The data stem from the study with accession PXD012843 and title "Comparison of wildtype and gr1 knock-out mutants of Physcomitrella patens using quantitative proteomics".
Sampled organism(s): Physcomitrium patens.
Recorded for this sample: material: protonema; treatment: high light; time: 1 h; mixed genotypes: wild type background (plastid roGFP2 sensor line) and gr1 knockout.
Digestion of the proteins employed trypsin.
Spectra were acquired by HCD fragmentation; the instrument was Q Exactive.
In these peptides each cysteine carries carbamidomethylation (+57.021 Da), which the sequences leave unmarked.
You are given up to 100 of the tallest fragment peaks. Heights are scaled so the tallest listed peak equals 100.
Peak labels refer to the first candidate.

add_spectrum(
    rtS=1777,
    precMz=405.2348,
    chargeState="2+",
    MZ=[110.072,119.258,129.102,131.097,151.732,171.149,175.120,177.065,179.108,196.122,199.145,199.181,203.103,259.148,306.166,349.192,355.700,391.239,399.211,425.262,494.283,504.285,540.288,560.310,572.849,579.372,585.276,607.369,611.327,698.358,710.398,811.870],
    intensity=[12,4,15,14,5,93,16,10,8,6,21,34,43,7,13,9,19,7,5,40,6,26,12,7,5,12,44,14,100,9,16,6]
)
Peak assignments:
m/z 175.120: y1 +R
m/z 425.262: y3 +HI
m/z 540.288: y4 +D
m/z 611.327: y5 +A
m/z 306.166: y5 2+
m/z 710.398: y6 +V
m/z 355.700: y6 2+
m/z 199.145: b2 +VV
m/z 171.149: a2
m/z 110.072: imm. H
Match: VVADHIR [almost certain]
Modified residues: none | Calculated mass: 808.4555 Da | Intensity explained: 54% | Cleavages seen: 5 of 6 | Measured neutral mass: 808.455 Da